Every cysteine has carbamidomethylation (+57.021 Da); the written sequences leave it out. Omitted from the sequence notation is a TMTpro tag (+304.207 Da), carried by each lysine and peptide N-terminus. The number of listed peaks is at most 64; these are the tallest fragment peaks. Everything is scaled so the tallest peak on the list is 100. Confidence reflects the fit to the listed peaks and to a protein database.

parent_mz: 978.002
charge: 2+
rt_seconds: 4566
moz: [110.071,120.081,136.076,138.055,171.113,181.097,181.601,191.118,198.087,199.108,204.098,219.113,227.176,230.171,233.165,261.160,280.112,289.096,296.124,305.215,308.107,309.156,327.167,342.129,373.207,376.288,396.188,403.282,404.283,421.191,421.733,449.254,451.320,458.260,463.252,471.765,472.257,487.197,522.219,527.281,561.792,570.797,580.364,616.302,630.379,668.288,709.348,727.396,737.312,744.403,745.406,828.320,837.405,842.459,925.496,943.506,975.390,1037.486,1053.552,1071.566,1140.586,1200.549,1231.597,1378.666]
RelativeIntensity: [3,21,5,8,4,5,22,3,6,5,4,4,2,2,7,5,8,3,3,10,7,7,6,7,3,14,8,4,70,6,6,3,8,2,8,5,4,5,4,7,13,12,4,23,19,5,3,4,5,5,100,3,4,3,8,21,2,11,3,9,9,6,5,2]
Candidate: VPEDPTQCFLLFAN
Est. probability: 99%
Modified residues: only the fixed ones
Monoisotopic mass: 1953.9831 Da
Cleavages seen: 9 of 13
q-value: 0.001
Source protein: NADH-cytochrome b5 reductase 1 (Cyb5r1, Q9DB73)
Protein positions: 201-214
Measured neutral mass: 1953.989 Da
Peptide ends: one end was not made by the enzyme
Residues whose order the peaks leave open: P2-E3, L10-F12, A13-N14
Annotation: 120.081 = imm. F; 171.113 = int(PT-CO); 181.097 = int(PT-H2O); 191.118 = int(FA-CO); 199.108 = int(PT); 204.098 = y2; 219.113 = int(FA); 227.176 = int(LL); 233.165 = int(FL-CO); 261.160 = int(FL); 280.112 = int(CF-CO); 289.096 = int(QC); 305.215 = whole tag; 308.107 = int(CF); 309.156 = int(PTQ-H2O); 327.167 = int(PTQ); 342.129 = int(PED); 376.288 = a1; 404.283 = b1; 421.191 = int(CFL); 487.197 = int(PTQC); 630.379 = b3; 668.288 = int(PEDPTQ); 727.396 = b4-H2O; 745.406 = b4; 842.459 = b5; 925.496 = b6-H2O; 943.506 = b6; 1053.552 = b7-H2O; 1071.566 = b7; 1231.597 = b8; 1378.666 = b9

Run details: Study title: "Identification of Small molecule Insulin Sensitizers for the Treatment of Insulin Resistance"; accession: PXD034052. Organism(s): Mus musculus. Sample details: multiplex: pooled TMTpro-16plex channels of mixed experimental conditions. The protease used was trypsin. The instrument in this experiment was Orbitrap Eclipse; ions were fragmented by HCD.